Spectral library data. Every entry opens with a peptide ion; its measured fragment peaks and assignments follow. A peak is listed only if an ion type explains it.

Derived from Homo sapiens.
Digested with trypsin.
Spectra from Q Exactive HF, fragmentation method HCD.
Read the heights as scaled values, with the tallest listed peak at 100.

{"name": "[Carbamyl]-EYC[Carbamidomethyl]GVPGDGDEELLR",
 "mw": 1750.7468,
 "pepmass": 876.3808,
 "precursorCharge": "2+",
 "peak_list": [[133.04,10,"imm(C(cam))"],[136.08,24,"imm(Y)"],[155.08,4,"int. PG"],[173.06,12,"b1"],[175.12,10,"y1"],[199.18,3,"int. LL-CO"],[218.06,6,"int. C[Carbamidomethyl]G"],[227.18,3,"int. LL"],[317.13,6,"int. C[Carbamidomethyl]GV"],[324.10,8,"int. YC[Carbamidomethyl]"],[327.13,3,"int. PGDG"],[336.12,12,"b2"],[381.12,11,"int. YC[Carbamidomethyl]G"],[496.15,4,"b3"],[550.77,4,"y10²⁺"],[553.17,5,"b4"],[659.37,8,"y5"],[831.42,15,"y7"],[946.45,4,"y8"],[1003.47,3,"y9"],[1082.51,4,"y10-H2O"],[1100.52,100,"y10"],[1256.61,7,"y12"]]}
Chance of being right: 0.90

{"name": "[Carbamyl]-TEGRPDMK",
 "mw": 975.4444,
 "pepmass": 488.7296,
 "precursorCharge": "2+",
 "peak_list": [[129.10,77,"y1-H2O"],[130.09,36,"y1-NH3"],[145.06,13,"b1"],[147.11,68,"y1"],[185.09,6,"int. PD-CO"],[213.09,11,"int. PD"],[260.14,12,"y2-H2O"],[261.13,4,"y2-NH3"],[278.15,100,"y2"],[352.18,6,"y6²⁺"],[426.21,23,"int. GRPD"],[480.22,7,"precursor-NH3²⁺"],[682.28,27,"b6-NH3"],[685.34,5,"y6-H2O"],[686.33,7,"y6-NH3"],[699.31,98,"b6"],[703.36,33,"y6"],[813.32,5,"b7-NH3"],[814.38,7,"y7-H2O"],[830.34,8,"b7"],[832.40,30,"y7"]]}
Chance of being right: 0.90